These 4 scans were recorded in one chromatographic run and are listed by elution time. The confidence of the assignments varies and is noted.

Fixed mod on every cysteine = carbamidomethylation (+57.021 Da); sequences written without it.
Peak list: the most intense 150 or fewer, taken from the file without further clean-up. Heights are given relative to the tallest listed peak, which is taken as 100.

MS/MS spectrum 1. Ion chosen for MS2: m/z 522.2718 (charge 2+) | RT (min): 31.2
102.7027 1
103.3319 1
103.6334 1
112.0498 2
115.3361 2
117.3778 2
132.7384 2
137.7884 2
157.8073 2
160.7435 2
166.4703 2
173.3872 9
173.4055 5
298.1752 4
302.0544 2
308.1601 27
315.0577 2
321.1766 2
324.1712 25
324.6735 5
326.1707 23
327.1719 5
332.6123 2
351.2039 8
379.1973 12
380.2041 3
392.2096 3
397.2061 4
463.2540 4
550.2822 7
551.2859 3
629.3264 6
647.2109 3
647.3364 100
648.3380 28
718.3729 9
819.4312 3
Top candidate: unassigned
Neutral mass: 1042.529 Da

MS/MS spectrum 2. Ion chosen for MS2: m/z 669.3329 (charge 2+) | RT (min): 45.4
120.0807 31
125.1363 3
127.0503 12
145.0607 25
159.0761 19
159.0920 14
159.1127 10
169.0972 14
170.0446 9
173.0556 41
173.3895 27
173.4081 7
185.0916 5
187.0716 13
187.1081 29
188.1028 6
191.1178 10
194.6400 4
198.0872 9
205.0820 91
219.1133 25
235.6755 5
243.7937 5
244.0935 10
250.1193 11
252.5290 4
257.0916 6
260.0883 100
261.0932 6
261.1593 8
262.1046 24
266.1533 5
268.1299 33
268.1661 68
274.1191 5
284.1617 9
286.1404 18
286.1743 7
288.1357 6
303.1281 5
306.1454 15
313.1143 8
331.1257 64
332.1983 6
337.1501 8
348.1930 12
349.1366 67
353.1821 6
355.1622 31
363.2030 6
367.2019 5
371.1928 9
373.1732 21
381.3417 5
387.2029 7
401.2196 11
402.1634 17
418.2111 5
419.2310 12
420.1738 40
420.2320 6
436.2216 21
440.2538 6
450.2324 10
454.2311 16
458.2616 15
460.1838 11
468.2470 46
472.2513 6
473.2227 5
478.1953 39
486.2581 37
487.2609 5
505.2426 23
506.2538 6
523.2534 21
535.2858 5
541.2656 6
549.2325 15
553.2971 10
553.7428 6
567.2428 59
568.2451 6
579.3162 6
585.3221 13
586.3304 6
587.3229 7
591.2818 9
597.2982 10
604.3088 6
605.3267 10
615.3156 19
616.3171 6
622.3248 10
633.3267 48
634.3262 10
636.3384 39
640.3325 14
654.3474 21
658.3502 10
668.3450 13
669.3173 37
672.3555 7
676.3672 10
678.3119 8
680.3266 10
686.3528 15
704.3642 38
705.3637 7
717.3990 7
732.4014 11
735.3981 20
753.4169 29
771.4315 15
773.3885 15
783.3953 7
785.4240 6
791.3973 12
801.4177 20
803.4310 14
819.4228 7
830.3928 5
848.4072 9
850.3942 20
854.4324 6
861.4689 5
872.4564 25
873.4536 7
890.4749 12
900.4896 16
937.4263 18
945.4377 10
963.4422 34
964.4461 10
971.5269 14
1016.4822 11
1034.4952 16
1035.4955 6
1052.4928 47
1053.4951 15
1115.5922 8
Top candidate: unknown
Neutral mass: 1336.651 Da

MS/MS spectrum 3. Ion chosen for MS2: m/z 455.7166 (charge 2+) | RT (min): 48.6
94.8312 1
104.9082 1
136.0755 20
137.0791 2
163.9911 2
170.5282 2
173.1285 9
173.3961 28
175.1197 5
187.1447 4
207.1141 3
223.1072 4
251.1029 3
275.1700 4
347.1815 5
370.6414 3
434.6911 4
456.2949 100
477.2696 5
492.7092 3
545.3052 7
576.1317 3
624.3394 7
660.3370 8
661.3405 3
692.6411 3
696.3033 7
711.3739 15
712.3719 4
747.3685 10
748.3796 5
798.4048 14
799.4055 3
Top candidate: YSDAGELR
Probability correct: 85%
Next best: -
Formula: C38H59N11O15
Precursor error: -0.6 ppm
Protein: non-specific serine/threonine protein kinase (pknB1, A0A0D8FTE6)
Neutral mass: 909.419 Da
Peaks accounted for: imm. Y 136.0755 | imm. Y iso1 137.0791 | y1 175.1197 | a2 223.1072 | b2 251.1029 | y5 545.3052 | y6 660.3370 | y6 iso1 661.3405 | y7 747.3685
Likely co-fragmented peptide: LSSFTTAGK/2 at m/z 456.25, with y3 275.1700 | y5 477.2696 | y6 624.3394 | y7 711.3739 | y8 798.4048

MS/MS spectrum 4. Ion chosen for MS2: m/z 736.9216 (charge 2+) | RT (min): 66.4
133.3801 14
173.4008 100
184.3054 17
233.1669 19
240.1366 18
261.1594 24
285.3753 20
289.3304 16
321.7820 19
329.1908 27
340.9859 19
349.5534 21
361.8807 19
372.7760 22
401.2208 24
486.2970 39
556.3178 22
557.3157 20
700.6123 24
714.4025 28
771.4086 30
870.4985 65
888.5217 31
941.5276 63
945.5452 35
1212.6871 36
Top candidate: FLSALAGVLDPEIK
Probability correct: 90%
Next best: -
Formula: C69H113N15O20
Precursor error: +0.0 ppm
Protein: GMP synthase [glutamine-hydrolyzing] (guaA, A0A0D8FXT2)
Neutral mass: 1471.829 Da
Peaks accounted for: a2 233.1669 | b2 261.1594 | b4-H2O 401.2208 | y4 486.2970 | y6 714.4025 | y8 870.4985 | y9 941.5276 | y12 1212.6871

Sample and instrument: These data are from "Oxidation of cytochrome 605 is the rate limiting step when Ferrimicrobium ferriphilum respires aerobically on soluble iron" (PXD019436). The biological source of the sample is Ferrimicrobium acidiphilum DSM 19497. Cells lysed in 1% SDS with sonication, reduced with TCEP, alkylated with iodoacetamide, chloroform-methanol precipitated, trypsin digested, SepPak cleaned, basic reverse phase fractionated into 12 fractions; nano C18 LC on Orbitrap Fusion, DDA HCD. The proteins underwent trypsin digestion. Setup: Orbitrap Fusion, HCD.